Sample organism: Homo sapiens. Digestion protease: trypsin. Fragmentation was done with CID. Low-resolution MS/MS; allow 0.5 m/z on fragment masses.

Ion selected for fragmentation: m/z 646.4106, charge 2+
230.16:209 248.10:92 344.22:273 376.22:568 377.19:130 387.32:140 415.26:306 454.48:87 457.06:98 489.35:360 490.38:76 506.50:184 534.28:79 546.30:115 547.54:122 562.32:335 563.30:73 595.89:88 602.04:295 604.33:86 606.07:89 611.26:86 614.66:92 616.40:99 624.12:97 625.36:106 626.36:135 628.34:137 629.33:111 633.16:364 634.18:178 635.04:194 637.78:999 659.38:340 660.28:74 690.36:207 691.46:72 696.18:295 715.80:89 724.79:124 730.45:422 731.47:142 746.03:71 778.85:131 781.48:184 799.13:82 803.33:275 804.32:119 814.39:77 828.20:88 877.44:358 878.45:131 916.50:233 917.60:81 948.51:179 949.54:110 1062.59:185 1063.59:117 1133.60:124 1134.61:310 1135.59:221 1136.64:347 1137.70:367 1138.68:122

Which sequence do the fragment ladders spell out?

Neutral precursor mass: 1290.807 Da, from m/z 646.4106 at charge 2+.

y ions, from the C-terminus, starting at water plus a proton (19.018):
y1 376.22: +357.20 = K(+229.16)
y2 489.35: +113.13 = L/I
y4 659.38: +170.03 = a gap that could be A + V, or G + L/I
y5 730.45: +71.07 = A
y6 877.44: +146.99 = F
y7 948.51: +71.07 = A
How far from the last y ion to MH+? 343.30 = N with the terminal +229.16

b series, reading in from the N-terminus, initial value a proton (1.007):
b1 344.22: +343.21 = N with the terminal +229.16
b2 415.26: +71.04 = A
b3 562.32: +147.06 = F
b4 633.16: +70.84 = A
b5 690.36: +57.20 = G
b6 803.33: +112.97 = L/I
b7 916.50: +113.17 = L/I
MH+ - H2O - last b ion: 357.30 = K(+229.16)

The match is the peptide (+229.16)-NAFAGLLK(+229.16). Its calculated mass is 1290.807 Da. The ladders do not distinguish L from I.

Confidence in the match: 99%
Fragment assignments: 376.22 is y1, 489.35 is y2, 659.38 is y4, 730.45 is y5, 877.44 is y6, 948.51 is y7, 344.22 is b1, 415.26 is b2, 562.32 is b3, 633.16 is b4, 690.36 is b5, 803.33 is b6, 916.50 is b7, 387.32 is a2, 534.28 is a3, 637.78 is parent-H2O^2, 377.19 is y1 iso1, 490.38 is y2 iso1, 563.30 is b3 iso1, 634.18 is b4 iso1, 660.28 is y4 iso1, 691.46 is b5 iso1, 731.47 is y5 iso1, 804.32 is b6 iso1, 878.45 is y6 iso1, 917.60 is b7 iso1, 949.54 is y7 iso1